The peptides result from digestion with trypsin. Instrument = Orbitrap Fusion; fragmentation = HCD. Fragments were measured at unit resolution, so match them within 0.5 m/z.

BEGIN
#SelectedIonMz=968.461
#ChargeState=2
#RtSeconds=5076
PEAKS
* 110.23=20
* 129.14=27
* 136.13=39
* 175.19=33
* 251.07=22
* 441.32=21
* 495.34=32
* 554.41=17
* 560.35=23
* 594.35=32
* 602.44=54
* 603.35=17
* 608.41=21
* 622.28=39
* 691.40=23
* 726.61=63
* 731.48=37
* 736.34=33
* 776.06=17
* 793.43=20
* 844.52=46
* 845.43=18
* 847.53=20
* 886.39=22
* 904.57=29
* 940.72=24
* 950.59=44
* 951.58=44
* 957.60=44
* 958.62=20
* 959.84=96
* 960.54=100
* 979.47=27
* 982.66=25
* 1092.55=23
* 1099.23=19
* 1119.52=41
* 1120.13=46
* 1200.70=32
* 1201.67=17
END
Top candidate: (pyro)-QMNQHNGWLLEGQIER
Probability: 99%
Close rivals: none found
PTMs: cyclisation to pyroglutamate on the N-terminus
Backbone bonds with an ion: 10 of 15
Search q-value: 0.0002
Stretches of unproven order: Q1-M2, N3-Q4, G12-E15
Peak identities: {"imm H": 110.23, "y1+": 175.19, "y5+": 602.44, "y5+ M+1": 603.35, "b5+": 622.28, "y12++": 726.61, "y6+": 731.48, "b6+": 736.34, "b7+": 793.43, "y7+": 844.52, "y7+ M+1": 845.43, "y14++": 847.53, "y8+": 957.60, "y8+ M+1": 958.62, "prec-H2O++": 959.84, "b8+": 979.47, "b9+": 1092.55, "y10+": 1200.70, "y10+ M+1": 1201.67}